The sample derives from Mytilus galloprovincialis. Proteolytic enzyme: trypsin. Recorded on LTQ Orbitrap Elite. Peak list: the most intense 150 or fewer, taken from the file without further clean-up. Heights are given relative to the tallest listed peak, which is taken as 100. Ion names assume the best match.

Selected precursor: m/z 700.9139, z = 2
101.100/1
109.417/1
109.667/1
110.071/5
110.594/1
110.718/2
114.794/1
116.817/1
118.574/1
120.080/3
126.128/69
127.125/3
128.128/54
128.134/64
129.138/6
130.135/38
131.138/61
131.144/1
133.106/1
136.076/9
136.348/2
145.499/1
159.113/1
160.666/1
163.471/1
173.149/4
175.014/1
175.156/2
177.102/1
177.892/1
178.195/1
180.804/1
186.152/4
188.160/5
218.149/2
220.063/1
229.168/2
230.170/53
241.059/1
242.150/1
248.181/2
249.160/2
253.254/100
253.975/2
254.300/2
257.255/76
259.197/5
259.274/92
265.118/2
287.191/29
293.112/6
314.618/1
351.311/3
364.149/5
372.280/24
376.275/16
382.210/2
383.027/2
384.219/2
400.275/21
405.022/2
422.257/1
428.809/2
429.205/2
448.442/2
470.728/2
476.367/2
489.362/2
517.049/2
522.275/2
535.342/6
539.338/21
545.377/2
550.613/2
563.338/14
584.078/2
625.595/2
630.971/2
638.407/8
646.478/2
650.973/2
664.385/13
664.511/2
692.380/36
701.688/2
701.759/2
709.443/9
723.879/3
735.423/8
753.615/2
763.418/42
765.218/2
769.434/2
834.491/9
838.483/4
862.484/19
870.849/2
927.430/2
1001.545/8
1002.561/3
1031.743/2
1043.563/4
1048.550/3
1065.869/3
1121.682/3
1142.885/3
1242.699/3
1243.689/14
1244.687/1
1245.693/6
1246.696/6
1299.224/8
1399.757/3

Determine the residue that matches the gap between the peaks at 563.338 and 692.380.
The spacing of 129.042 matches glutamate (E), whose residue mass is 129.043.

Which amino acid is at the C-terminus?
That is lysine (K).

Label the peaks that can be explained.
| m/z | ion |
|---|---|
| 376.275 | y(1) +K(+229.16) |
| 539.338 | y(2) +Y |
| 638.407 | y(3) +V |
| 709.443 | y(4) +A |
| 838.483 | y(5) +E |
| 1001.545 | y(6) +Y |
| 287.191 | b(1) +(+229.16)-G |
| 400.275 | b(2) +I |
| 563.338 | b(3) +Y |
| 692.380 | b(4) +E |
| 763.418 | b(5) +A |
| 862.484 | b(6) +V |
| 259.197 | a(1) |
| 372.280 | a(2) |
| 535.342 | a(3) |
| 664.385 | a(4) |
| 735.423 | a(5) |
| 834.491 | a(6) |
| 364.149 | int. YEA |
| 136.076 | Y immonium |
| 230.170 | intact tag |
| 126.128 | reporter |
| 127.125 | reporter |
| 128.128 | reporter |
| 128.134 | reporter |
| 129.138 | reporter |
| 130.135 | reporter |
| 131.138 | reporter |
| 131.144 | reporter |

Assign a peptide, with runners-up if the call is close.
(+229.16)-GIYEAVYK(+229.16)
Conf.: 99%

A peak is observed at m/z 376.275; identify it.
Ion y(1) is the peak at m/z 376.275: the last residue (K), charge 1+.

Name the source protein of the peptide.
Xaa-Pro dipeptidase (MGAL_10B024948, A0A8B6H1I8), residues 258 to 265.